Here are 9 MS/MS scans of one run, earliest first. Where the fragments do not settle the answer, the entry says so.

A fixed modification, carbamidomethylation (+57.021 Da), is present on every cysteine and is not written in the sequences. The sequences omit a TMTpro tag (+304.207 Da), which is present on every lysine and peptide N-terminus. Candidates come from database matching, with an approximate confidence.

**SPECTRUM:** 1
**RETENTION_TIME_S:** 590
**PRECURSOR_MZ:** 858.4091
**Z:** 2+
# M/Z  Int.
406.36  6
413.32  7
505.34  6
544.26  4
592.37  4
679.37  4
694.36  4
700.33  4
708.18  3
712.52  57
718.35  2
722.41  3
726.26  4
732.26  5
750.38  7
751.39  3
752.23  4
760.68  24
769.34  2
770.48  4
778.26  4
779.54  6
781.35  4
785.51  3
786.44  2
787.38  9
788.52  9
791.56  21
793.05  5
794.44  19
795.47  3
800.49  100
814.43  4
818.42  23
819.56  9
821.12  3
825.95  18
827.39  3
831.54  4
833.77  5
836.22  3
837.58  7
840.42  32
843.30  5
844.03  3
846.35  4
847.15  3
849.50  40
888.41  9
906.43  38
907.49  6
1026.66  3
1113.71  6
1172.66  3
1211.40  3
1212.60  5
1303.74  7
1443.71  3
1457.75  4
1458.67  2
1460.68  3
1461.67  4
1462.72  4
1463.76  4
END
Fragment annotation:
  413.32 y3 +THR
  544.26 y4 +M
  712.52 y6 +PA
  406.36 b1 +T
  505.34 b2 +V
  592.37 b3 +S
  679.37 b4 +S
  750.38 b5 +A
  837.58 b6 +S
  1172.66 b9 +S(ph)PA
  1303.74 b10 +M
  694.36 y6-H2O
  781.35 y7-H3PO4
  1026.66 y10-H3PO4
  1113.71 y11-H3PO4
  1212.60 y12-H3PO4
  906.43 b7-H3PO4
  1443.71 b12-H3PO4
  849.50 p-H2O^2+
  751.39 b5 iso1
  907.49 b7-H3PO4 iso1
Putative IDs: {"TVSSASS(ph)PAMTHR": "99%"}
PTMs: phosphorylation on S7
Share of listed intensity explained: 37%
Species: Mus musculus

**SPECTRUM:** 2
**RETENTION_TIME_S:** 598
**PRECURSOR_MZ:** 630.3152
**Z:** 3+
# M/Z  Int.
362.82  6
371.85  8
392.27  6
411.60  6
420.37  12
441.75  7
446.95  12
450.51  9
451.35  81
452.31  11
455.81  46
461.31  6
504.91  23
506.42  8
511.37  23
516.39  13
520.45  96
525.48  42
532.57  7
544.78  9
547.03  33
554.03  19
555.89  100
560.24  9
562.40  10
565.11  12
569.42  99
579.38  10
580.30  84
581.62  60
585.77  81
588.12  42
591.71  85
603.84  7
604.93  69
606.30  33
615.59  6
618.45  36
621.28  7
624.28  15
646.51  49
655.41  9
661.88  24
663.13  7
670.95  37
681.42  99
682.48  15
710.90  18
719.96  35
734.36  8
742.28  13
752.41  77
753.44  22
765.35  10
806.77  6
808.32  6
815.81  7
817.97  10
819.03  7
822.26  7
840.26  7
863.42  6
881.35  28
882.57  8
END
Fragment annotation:
  451.35 y1 +K
  580.30 y2 +E
  681.42 y3 +T
  752.41 y4 +A
  881.35 y5 +E
  525.48 y7^2+ +PA
  554.03 y8^2+ +G
  840.26 b5
  504.91 b7^2+ +PA
  569.42 b8^2+ +E
  604.93 b9^2+ +A
  655.41 b10^2+ +T
  719.96 b11^2+ +E
  734.36 y4-H2O
  863.42 y5-H2O
  516.39 y7-H2O^2+
  461.31 b2-H3PO4
  765.35 b4-H2O
  742.28 b5-H3PO4
  822.26 b5-H2O
  371.85 b5-H3PO4^2+
  420.37 b6-H3PO4^2+
  455.81 b7-H3PO4^2+
  520.45 b8-H3PO4^2+
  560.24 b8-H2O^2+
  555.89 b9-H3PO4^2+
  606.30 b10-H3PO4^2+
  670.95 b11-H3PO4^2+
  710.90 b11-H2O^2+
  624.28 p-H2O^3+
  452.31 y1 iso1
  682.48 y3 iso1
  753.44 y4 iso1
Putative IDs: {"SS(ph)HSGPAEATEK": "55%", "S(ph)SHSGPAEATEK": "30%", "SSHS(ph)GPAEATEK": "15%"}
Species: Mus musculus

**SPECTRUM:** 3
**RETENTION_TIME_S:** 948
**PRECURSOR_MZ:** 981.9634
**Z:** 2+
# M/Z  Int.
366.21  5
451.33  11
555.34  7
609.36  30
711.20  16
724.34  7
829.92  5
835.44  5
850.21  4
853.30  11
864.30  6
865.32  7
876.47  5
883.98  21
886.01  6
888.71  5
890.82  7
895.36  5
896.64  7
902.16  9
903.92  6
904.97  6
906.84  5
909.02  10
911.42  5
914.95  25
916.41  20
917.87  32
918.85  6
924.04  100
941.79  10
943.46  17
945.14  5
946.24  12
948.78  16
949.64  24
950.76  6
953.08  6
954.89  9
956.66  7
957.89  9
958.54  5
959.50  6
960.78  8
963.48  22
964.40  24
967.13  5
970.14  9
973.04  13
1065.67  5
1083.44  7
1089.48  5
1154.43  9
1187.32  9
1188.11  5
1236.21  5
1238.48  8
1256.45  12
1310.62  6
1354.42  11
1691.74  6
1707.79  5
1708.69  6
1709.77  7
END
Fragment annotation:
  451.33 y1 +K
  609.36 y3 +SA
  724.34 y4 +D
  853.30 y5 +E
  1083.44 y7 +TE
  1154.43 y8 +A
  555.34 b2 +SY
  1354.42 b9
  835.44 y5-H2O
  964.40 y6-H2O
  1310.62 y10-H3PO4
  711.20 b4-H3PO4
  963.48 b6-H2O
  1256.45 b9-H3PO4
  973.04 p-H2O^2+
Putative IDs: {"SYSS(ph)ATEEDSAK": "55%", "SYS(ph)SATEEDSAK": "35%", "S(ph)YSSATEEDSAK": "5%"}
Species: Mus musculus

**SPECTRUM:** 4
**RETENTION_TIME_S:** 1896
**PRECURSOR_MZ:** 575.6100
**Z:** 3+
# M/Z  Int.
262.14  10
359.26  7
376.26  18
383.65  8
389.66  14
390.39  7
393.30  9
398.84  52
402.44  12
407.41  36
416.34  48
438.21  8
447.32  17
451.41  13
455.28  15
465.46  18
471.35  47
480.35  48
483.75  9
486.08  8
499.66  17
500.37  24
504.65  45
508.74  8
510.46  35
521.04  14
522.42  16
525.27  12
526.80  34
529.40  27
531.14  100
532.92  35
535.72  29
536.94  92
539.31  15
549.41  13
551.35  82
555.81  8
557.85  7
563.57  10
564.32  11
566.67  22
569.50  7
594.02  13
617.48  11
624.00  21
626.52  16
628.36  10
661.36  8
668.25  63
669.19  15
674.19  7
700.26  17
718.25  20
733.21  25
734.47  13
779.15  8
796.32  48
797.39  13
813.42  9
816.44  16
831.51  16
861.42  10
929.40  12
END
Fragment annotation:
  262.14 y2 +SR
  376.26 y3 +N
  539.31 y4 +Y
  668.25 y5 +E
  796.32 y6 +Q
  398.84 y6^2+
  455.28 y7^2+ +L
  483.75 y8^2+ +G
  816.44 b5
  929.40 b6 +L
  465.46 b6^2+
  529.40 b7^2+ +Q
  594.02 b8^2+ +E
  359.26 y3-NH3
  661.36 b4-H3PO4
  831.51 b6-H3PO4
  416.34 b6-H3PO4^2+
  480.35 b7-H3PO4^2+
  626.52 b9-H3PO4^2+
  531.14 a2
  569.50 p-H2O^3+
  669.19 y5 iso1
  797.39 y6 iso1
Putative IDs: {"SS(ph)SLGLQEYNSR": "35%", "S(ph)SSLGLQEYNSR": "35%", "SSS(ph)LGLQEYNSR": "30%"}
Species: Mus musculus

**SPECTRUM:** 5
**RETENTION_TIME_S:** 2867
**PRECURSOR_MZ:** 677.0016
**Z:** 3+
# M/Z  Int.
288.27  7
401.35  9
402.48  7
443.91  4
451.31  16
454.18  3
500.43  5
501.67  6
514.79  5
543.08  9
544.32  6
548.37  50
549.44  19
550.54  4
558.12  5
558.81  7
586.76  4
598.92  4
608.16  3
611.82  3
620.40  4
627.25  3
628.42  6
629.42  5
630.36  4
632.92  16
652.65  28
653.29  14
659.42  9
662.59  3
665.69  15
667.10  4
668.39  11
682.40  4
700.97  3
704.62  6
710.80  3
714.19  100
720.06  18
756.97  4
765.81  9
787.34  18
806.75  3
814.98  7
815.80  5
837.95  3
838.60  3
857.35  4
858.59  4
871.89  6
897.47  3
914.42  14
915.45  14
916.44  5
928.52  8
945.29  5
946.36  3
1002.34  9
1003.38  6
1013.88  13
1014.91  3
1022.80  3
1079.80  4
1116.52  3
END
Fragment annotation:
  288.27 y2 +LR
  401.35 y3 +I
  500.43 y4 +V
  857.35 y7 +NNE
  914.42 y8 +G
  543.08 y10^2+ +GI
  945.29 b5
  1002.34 b6 +G
  586.76 b8^2+ +IG
  814.98 b12^2+
  659.42 a3
  765.81 b12-H3PO4^2+ or b11^2+
  946.36 b5 iso1
  1003.38 b6 iso1
Putative IDs: {"SS(ph)QEEGIGNNEVILR": "55%", "S(ph)SQEEGIGNNEVILR": "35%"}
Species: Mus musculus

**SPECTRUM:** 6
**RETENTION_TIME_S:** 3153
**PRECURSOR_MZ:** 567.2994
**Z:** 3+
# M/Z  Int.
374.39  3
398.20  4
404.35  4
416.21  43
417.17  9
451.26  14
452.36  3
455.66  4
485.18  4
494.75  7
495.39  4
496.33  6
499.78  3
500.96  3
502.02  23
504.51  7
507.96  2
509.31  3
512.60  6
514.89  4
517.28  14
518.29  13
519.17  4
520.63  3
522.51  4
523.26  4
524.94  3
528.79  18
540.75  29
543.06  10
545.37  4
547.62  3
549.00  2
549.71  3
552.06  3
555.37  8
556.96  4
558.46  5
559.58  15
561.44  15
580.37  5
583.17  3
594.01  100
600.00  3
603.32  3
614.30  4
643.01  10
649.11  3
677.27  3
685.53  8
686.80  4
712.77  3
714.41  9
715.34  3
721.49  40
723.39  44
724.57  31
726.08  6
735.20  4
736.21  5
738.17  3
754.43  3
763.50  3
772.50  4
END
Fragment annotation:
  416.21 y4
  404.35 b1 +V
  517.28 b2 +L
  685.53 b4 +PA
  559.58 b7^2+ +FRE
  643.01 b8^2+ +S(ph)
  594.01 b8-H3PO4^2+
  714.41 b11-H3PO4^2+
  561.44 p-H2O^3+
  417.17 y4 iso1
Putative IDs: {"VLPAFRES(ph)PSGR": "98%"}
PTMs: phosphorylation on S8
Share of listed intensity explained: 36%
Species: Mus musculus

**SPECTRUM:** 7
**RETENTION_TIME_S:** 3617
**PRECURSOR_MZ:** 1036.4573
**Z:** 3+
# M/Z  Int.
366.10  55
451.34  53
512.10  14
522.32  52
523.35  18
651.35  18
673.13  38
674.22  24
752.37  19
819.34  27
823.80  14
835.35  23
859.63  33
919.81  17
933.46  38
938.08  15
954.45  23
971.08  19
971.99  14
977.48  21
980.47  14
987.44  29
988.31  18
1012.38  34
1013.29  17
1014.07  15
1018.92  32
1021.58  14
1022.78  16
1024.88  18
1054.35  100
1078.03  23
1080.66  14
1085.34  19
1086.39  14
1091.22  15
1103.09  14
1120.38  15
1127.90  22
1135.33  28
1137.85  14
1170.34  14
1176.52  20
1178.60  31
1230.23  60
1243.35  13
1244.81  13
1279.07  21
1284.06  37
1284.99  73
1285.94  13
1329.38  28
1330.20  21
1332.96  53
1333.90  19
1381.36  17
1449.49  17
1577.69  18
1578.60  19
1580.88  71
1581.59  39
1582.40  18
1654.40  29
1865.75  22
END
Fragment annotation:
  451.34 y1 +K
  522.32 y2 +A
  752.37 y4 +TE
  954.45 y6 +DS
  1085.34 y7 +M
  1243.35 y9 +SA
  835.35 b5
  1577.69 b11
  1012.38 b16^2+
  1135.33 b18^2+ +MD
  1178.60 b19^2+ +S
  1127.90 y18-H2O^2+
  1120.38 b8-H3PO4
  823.80 b12-H2O^2+
  819.34 b13-H3PO4^2+
  859.63 b13-H2O^2+
  1244.81 b21-H3PO4^2+
  651.35 y3 or b3
  523.35 y2 iso1
  1086.39 y7 iso1
  1578.60 b11 iso1
Putative IDs: {"EGCAIS(ph)SETEESAESAMDSTEAK": "35%", "EGCAISS(ph)ETEESAESAMDSTEAK": "30%", "EGCAISSET(ph)EESAESAMDSTEAK": "10%", "EGCAISSETEES(ph)AESAMDSTEAK": "10%"}
Species: Mus musculus

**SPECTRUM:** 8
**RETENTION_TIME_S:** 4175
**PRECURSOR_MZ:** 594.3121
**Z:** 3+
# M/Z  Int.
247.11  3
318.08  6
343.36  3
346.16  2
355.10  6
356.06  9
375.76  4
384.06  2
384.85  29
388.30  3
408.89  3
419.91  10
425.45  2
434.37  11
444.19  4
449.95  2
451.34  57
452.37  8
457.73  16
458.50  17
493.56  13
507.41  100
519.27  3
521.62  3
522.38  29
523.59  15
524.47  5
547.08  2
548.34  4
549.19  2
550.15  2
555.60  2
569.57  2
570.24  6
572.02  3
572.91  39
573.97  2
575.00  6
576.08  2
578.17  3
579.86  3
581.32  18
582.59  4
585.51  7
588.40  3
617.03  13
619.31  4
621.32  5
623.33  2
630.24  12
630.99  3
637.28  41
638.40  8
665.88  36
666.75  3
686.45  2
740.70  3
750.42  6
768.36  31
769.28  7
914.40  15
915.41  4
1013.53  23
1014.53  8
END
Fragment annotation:
  451.34 y1 +K
  522.38 y2 +A
  637.28 y3 +D
  768.36 y4 +M
  384.85 y4^2+
  434.37 y5^2+ +V
  548.34 y7^2+ +PM
  519.27 b2 +TI
  686.45 b3 +S(ph)
  914.40 b5 +PM
  457.73 b5^2+
  1013.53 b6 +V
  507.41 b6^2+
  572.91 b7^2+ +M
  630.24 b8^2+ +D
  665.88 b9^2+ +A
  750.42 y4-H2O
  588.40 b3-H3PO4
  408.89 b5-H3PO4^2+
  458.50 b6-H3PO4^2+
  581.32 b8-H3PO4^2+
  617.03 b9-H3PO4^2+
  452.37 y1 iso1
  638.40 y3 iso1
  769.28 y4 iso1
  915.41 b5 iso1
  1014.53 b6 iso1
Putative IDs: {"TIS(ph)PMVMDAK": "90%", "T(ph)ISPMVMDAK": "10%"}
PTMs: phosphorylation on S3
Share of listed intensity explained: 77%
Species: Mus musculus

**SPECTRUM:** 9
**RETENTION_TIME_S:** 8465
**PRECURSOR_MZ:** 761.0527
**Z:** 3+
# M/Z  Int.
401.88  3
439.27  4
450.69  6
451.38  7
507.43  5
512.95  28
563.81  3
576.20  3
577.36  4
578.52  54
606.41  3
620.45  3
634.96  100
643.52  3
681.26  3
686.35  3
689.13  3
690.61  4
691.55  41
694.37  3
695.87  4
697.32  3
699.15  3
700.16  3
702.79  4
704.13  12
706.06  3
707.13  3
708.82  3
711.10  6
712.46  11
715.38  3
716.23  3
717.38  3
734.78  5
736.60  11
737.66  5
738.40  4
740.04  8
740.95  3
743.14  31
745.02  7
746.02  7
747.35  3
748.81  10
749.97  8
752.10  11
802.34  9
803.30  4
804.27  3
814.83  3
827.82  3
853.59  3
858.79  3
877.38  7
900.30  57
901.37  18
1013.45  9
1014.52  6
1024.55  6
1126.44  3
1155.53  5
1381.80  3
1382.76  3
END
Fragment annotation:
  576.20 y4
  704.13 y6 +GA
  900.30 y8 +PV
  450.69 y8^2+
  1013.45 y9 +L
  507.43 y9^2+
  1126.44 y10 +I
  563.81 y10^2+
  702.79 y12^2+ +FM
  877.38 b5
  1024.55 b6 +F
  512.95 b6^2+
  1155.53 b7 +M
  578.52 b7^2+
  634.96 b8^2+ +I
  1381.80 b9 +L
  691.55 b9^2+
  740.04 b10^2+ +P
  853.59 b13^2+ +VGA
  802.34 y8-H3PO4
  901.37 y8 iso1
  1014.52 y9 iso1
  1382.76 b9 iso1
Putative IDs: {"LAMQEFMILPVGAS(ph)SFR": "55%", "LAMQEFMILPVGASS(ph)FR": "45%"}

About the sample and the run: The biological material was derived from Mus musculus. The sample: strain: Collaborative Cross strains (mixed in multiplex); material: kidney; treatment: fasted 6 hours; extract: Fe-NTA phosphopeptide enrichment; multiplexed samples: male and female mice of 58 Collaborative Cross strains plus pooled reference. Proteins were digested with trypsin. Precursors were fragmented using CID. Fragment masses are of low resolution, good to about 0.5 m/z.